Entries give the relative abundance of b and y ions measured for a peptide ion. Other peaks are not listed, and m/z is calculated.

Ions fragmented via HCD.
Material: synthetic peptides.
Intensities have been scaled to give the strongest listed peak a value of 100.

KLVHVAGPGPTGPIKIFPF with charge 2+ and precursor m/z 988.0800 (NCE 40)
1) 166.086: 6 <y1>
2) 242.186: 12 <b2>
3) 263.139: 100 <y2>
4) 341.255: 12 <b3>
5) 410.207: 26 <y3>
6) 430.261: 7 <b9++>
7) 478.314: 29 <b4>
8) 478.787: 2 <b10++>
9) 523.292: 3 <y4>
10) 529.311: 3 <b11++>
11) 557.822: 12 <b12++>
12) 577.382: 27 <b5>
13) 606.348: 9 <b13++>
14) 648.419: 17 <b6>
15) 651.386: 6 <y5>
16) 662.890: 3 <b14++>
17) 705.441: 16 <b7>
18) 749.427: 3 <y15++>
19) 802.493: 3 <b8>
20) 859.515: 17 <b9>
21) 861.523: 3 <y7>
22) 918.545: 4 <y8>
23) 1057.615: 4 <b11>
24) 1114.637: 18 <b12>
25) 1211.690: 2 <b13>
26) 1324.774: 4 <b14>

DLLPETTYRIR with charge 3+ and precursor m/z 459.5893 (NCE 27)
1) 175.119: 2 <y1>
2) 229.118: 17 <b2>
3) 288.203: 1 <y2>
4) 304.187: 1 <y4++>
5) 342.202: 2 <b3>
6) 354.711: 1 <y5++>
7) 405.235: 4 <y6++>
8) 469.756: 3 <y7++>
9) 518.283: 100 <y8++>
10) 574.825: 34 <y9++>
11) 607.367: 1 <y4>
12) 631.367: 1 <y10++>
13) 708.415: 1 <y5>
14) 809.463: 1 <y6>
15) 938.505: 1 <y7>

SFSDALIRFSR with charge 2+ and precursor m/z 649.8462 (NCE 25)
1) 175.119: 11 <y1>
2) 235.108: 7 <b2>
3) 262.151: 1 <y2>
4) 322.140: 2 <b3>
5) 409.219: 4 <y3>
6) 431.767: 100 <y7++>
7) 437.167: 1 <b4>
8) 489.280: 4 <y8++>
9) 508.204: 3 <b5>
10) 532.796: 4 <y9++>
11) 565.320: 2 <y4>
12) 621.288: 2 <b6>
13) 678.405: 2 <y5>
14) 890.473: 3 <b8>
15) 1124.573: 7 <b10>

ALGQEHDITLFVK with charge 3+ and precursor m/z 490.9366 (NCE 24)
1) 147.113: 2 <y1>
2) 185.128: 14 <b2>
3) 197.128: 1 <y3++>
4) 242.150: 1 <b3>
5) 246.181: 2 <y2>
6) 253.670: 1 <y4++>
7) 304.194: 1 <y5++>
8) 318.659: 1 <b6++>
9) 360.736: 1 <y6++>
10) 370.208: 1 <b4>
11) 376.172: 1 <b7++>
12) 393.250: 1 <y3>
13) 432.714: 1 <b8++>
14) 483.238: 1 <b9++>
15) 486.779: 2 <y8++>
16) 499.251: 1 <b5>
17) 506.334: 1 <y4>
18) 539.780: 1 <b10++>
19) 551.301: 3 <y9++>
20) 607.381: 1 <y5>
21) 613.314: 1 <b11++>
22) 615.330: 1 <y10++>
23) 643.841: 100 <y11++>
24) 700.383: 10 <y12++>
25) 720.465: 1 <y6>
26) 751.337: 1 <b7>
27) 835.492: 1 <y7>
28) 864.421: 1 <b8>
29) 965.469: 1 <b9>
30) 972.551: 1 <y8>
31) 1078.553: 1 <b10>
32) 1101.594: 1 <y9>
33) 1225.621: 1 <b11>

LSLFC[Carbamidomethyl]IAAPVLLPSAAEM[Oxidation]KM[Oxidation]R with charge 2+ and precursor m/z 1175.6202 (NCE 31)
1) 175.119: 9 <y1>
2) 201.123: 8 <b2>
3) 314.207: 10 <b3>
4) 461.276: 9 <b4>
5) 597.285: 6 <y4>
6) 621.307: 20 <b5>
7) 689.365: 5 <y12++>
8) 734.391: 11 <b6>
9) 737.891: 4 <y13++>
10) 797.364: 3 <y6>
11) 805.428: 13 <b7>
12) 865.471: 2 <y16++>
13) 876.465: 15 <b8>
14) 945.486: 5 <y17++>
15) 955.434: 2 <y8>
16) 1019.020: 2 <y18++>
17) 1052.486: 64 <y9>
18) 1072.586: 4 <b10>
19) 1165.570: 17 <y10>
20) 1278.654: 13 <y11>
21) 1377.723: 3 <y12>
22) 1474.776: 100 <y13>
23) 1545.813: 24 <y14>
24) 1553.876: 21 <b15>
25) 1616.850: 27 <y15>
26) 1729.934: 4 <y16>
27) 1889.965: 3 <y17>

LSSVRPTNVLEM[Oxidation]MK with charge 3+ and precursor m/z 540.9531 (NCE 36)
1) 147.113: 62 <y1>
2) 201.123: 100 <b2>
3) 278.153: 30 <y2>
4) 425.189: 22 <y3>
5) 554.231: 9 <y4>
6) 667.315: 10 <y5>
7) 710.868: 35 <y12++>
8) 754.384: 52 <y13++>
9) 855.468: 20 <b8>
10) 954.537: 20 <b9>

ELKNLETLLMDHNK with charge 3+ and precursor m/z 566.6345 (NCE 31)
1) 147.113: 55 <y1>
2) 243.134: 7 <b2>
3) 243.140: 7 <b4++>
4) 261.156: 28 <y2>
5) 322.645: 7 <y5++>
6) 379.187: 30 <y6++>
7) 398.215: 25 <y3>
8) 435.729: 12 <y7++>
9) 513.242: 37 <y4>
10) 607.316: 13 <y10++>
11) 644.282: 100 <y5>
12) 719.374: 26 <b12++>
13) 727.398: 22 <b6>
14) 728.385: 26 <y12++>
15) 757.366: 94 <y6>
16) 828.446: 12 <b7>
17) 870.450: 23 <y7>
18) 941.530: 8 <b8>
19) 971.498: 12 <y8>

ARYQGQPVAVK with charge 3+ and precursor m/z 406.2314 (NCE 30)
1) 147.113: 26 <y1>
2) 228.146: 20 <b2>
3) 246.181: 16 <y2>
4) 257.173: 29 <y5++>
5) 260.137: 4 <b4++>
6) 288.648: 29 <b5++>
7) 317.218: 40 <y3>
8) 352.677: 1 <b6++>
9) 391.209: 14 <b3>
10) 401.204: 1 <b7++>
11) 416.287: 16 <y4>
12) 513.340: 100 <y5>
13) 519.267: 36 <b4>
14) 576.289: 47 <b5>
15) 698.420: 1 <y7>
16) 704.347: 19 <b6>

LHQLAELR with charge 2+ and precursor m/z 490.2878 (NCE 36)
1) 175.119: 33 <y1>
2) 251.150: 95 <b2>
3) 288.203: 27 <y2>
4) 379.209: 21 <b3>
5) 417.246: 6 <y3>
6) 433.746: 38 <y7++>
7) 488.283: 27 <y4>
8) 492.293: 2 <b4>
9) 563.330: 1 <b5>
10) 601.367: 70 <y5>
11) 692.373: 2 <b6>
12) 729.425: 100 <y6>
13) 866.484: 4 <y7>

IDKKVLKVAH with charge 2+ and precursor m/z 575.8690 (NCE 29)
1) 156.077: 73 <y1>
2) 227.114: 24 <y2>
3) 229.118: 3 <b2>
4) 326.182: 10 <y3>
5) 357.213: 6 <b3>
6) 397.766: 4 <y7++>
7) 454.277: 13 <y4>
8) 461.813: 100 <y8++>
9) 462.816: 9 <b8++>
10) 485.308: 9 <b4>
11) 498.334: 4 <b9++>
12) 519.327: 25 <y9++>
13) 567.361: 45 <y5>
14) 584.377: 16 <b5>
15) 666.430: 31 <y6>
16) 697.461: 8 <b6>
17) 794.525: 27 <y7>
18) 825.556: 4 <b7>
19) 922.620: 3 <y8>
20) 924.624: 9 <b8>
21) 995.661: 24 <b9>
22) 1037.647: 2 <y9>

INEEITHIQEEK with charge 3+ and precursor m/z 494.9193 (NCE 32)
1) 147.113: 48 <y1>
2) 228.134: 43 <b2>
3) 276.155: 58 <y2>
4) 357.177: 5 <b3>
5) 392.203: 40 <y6++>
6) 405.198: 22 <y3>
7) 419.209: 1 <b7++>
8) 442.727: 59 <y7++>
9) 486.219: 7 <b4>
10) 499.269: 39 <y8++>
11) 533.257: 51 <y4>
12) 563.791: 36 <y9++>
13) 628.312: 54 <y10++>
14) 646.341: 67 <y5>
15) 668.823: 12 <b11++>
16) 685.333: 98 <y11++>
17) 783.400: 63 <y6>
18) 837.410: 11 <b7>
19) 884.447: 100 <y7>
20) 997.531: 37 <y8>
21) 1126.574: 25 <y9>

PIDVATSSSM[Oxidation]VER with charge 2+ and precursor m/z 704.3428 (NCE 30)
1) 175.119: 9 <y1>
2) 211.144: 32 <b2>
3) 304.162: 3 <y2>
4) 326.171: 100 <b3>
5) 403.230: 1 <y3>
6) 425.239: 29 <b4>
7) 496.277: 15 <b5>
8) 550.265: 1 <y4>
9) 597.324: 3 <b6>
10) 637.297: 6 <y5>
11) 724.329: 13 <y6>
12) 811.361: 30 <y7>
13) 912.409: 56 <y8>
14) 983.446: 70 <y9>
15) 1082.515: 20 <y10>
16) 1197.542: 61 <y11>
17) 1310.626: 8 <y12>

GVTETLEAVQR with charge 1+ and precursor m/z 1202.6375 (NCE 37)
1) 157.097: 12 <b2>
2) 175.119: 100 <y1>
3) 258.145: 33 <b3>
4) 303.178: 29 <y2>
5) 387.187: 16 <b4>
6) 402.246: 11 <y3>
7) 473.283: 99 <y4>
8) 488.235: 32 <b5>
9) 602.326: 16 <y5>
10) 715.410: 22 <y6>
11) 730.362: 10 <b7>
12) 801.399: 18 <b8>
13) 816.457: 44 <y7>
14) 945.500: 15 <y8>